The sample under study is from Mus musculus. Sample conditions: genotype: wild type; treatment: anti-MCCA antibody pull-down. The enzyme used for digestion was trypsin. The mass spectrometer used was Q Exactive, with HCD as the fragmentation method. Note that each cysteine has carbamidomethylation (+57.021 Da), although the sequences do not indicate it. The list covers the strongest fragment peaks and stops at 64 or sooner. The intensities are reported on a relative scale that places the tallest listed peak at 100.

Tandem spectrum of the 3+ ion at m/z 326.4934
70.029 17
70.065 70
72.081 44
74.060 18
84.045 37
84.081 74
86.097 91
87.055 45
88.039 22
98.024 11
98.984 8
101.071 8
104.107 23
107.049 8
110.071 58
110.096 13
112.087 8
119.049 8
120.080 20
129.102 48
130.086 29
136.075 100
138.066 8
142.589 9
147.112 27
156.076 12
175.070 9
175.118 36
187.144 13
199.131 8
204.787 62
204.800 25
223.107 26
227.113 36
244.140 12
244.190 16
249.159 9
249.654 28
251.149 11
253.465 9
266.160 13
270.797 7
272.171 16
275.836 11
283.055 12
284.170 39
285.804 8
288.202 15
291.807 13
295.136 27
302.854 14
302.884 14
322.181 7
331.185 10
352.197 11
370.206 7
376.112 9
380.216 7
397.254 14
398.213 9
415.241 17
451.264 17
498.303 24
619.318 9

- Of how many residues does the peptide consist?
  Length: 8 residues.

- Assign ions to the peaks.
  147.112	y1 +K
74.060	y1++
284.170	y2 +H
142.589	y2++
397.254	y3 +L
199.131	y3++
498.303	y4 +T
249.654	y4++
331.185	y5++ +Y
129.102	y1-H2O
130.086	y1-NH3
266.160	y2-H2O
322.181	y5-H2O++
87.055	a1
352.197	internal TLH
84.081	immonium K-NH3
86.097	immonium L/I
88.039	immonium D
110.071	immonium H
136.075	immonium Y

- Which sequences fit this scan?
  {"NDSYTLHK": "99%"}

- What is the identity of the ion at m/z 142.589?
  m/z 142.589 is assigned as y2++, that is, the last 2 residues (HK), charge 2+.

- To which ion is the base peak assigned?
  m/z 136.075 is due to immonium Y, that is, the immonium ion of tyrosine.